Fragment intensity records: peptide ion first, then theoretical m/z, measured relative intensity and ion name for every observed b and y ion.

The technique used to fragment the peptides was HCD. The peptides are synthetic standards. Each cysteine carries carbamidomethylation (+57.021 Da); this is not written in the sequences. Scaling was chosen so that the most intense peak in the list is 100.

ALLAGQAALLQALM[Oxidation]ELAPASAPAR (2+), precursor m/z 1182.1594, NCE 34
175.1190 = 18 [y1]; 185.1284 = 17 [b2]; 298.2125 = 15 [b3]; 343.2088 = 23 [y3];
369.2496 = 12 [b4]; 501.2780 = 12 [y5]; 554.3297 = 9 [b6]; 625.3668 = 11 [b7];
669.3679 = 100 [y7]; 696.4039 = 10 [b8]; 740.4050 = 27 [y8]; 982.5316 = 8 [y10];
1129.5670 = 9 [y11]; 1242.6511 = 11 [y12]; 1313.6882 = 9 [y13]; 1441.7468 = 12 [y14];
1554.8308 = 12 [y15]

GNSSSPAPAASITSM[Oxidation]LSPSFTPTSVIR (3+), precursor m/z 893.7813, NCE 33
172.0717 = 9 [b2]; 175.1190 = 42 [y1]; 259.1037 = 10 [b3]; 288.2030 = 9 [y2];
601.2576 = 8 [b7]; 672.4039 = 34 [y6]; 773.4516 = 9 [y7]; 920.5200 = 14 [y8];
1007.5520 = 10 [y9]; 1104.6047 = 100 [y10]; 1191.6368 = 31 [y11]; 1304.7208 = 9 [y12]

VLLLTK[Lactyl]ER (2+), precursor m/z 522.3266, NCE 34
175.1190 = 40 [y1]; 213.1598 = 50 [b2]; 304.1616 = 5 [y2]; 326.2438 = 12 [b3];
504.2776 = 12 [y3]; 605.3253 = 64 [y4]; 718.4094 = 68 [y5]; 831.4935 = 100 [y6];
944.5775 = 14 [y7]